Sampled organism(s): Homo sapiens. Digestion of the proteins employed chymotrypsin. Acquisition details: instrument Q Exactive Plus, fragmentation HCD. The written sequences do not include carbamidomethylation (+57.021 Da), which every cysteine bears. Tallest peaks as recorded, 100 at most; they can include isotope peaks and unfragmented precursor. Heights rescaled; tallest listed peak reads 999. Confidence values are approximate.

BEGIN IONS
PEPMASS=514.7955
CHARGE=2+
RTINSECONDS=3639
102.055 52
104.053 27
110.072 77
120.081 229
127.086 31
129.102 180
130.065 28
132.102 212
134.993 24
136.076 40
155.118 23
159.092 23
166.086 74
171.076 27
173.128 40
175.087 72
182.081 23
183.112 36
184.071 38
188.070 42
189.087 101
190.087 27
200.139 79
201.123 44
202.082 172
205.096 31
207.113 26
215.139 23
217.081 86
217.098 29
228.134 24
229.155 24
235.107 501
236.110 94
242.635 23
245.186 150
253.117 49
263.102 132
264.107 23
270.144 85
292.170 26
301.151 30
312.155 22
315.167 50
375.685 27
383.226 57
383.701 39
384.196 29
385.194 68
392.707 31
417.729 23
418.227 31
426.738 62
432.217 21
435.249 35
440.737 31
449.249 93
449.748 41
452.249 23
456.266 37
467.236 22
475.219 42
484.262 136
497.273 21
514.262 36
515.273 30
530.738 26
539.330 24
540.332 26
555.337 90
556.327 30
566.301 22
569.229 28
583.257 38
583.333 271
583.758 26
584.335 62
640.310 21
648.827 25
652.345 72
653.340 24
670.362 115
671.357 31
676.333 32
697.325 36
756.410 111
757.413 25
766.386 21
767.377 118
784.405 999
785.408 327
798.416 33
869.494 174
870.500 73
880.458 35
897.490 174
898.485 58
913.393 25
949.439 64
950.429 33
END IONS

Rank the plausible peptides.
- NNRVVSNLL	very strong, 99%

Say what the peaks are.
784.405,b7
785.408,b7 isotope
583.333,b5
132.102,y1
869.494,a8
897.490,b8
202.082,int(SN)
245.186,y2
484.262,b4
767.377,b7-NH3
670.362,b6
756.410,a7
449.249,b8++
555.337,a5
200.139,int(NL-CO)
870.500,a8 isotope
652.345,b6-H2O
385.194,b3
584.335,b5 isotope
898.485,b8 isotope
315.167,int(SNL)
449.748,b8++ isotope
383.701,b7-H2O++
184.071,int(SN-H2O)
456.266,a4
880.458,b8-NH3
440.737,b8-NH3++
392.707,b7++
301.151,int(VSN)
384.196,b7-NH3++
292.170,b5++
757.413,a7 isotope
228.134,int(NL)
653.340,b6-NH3
242.635,b4++
467.236,b4-NH3
566.301,b5-NH3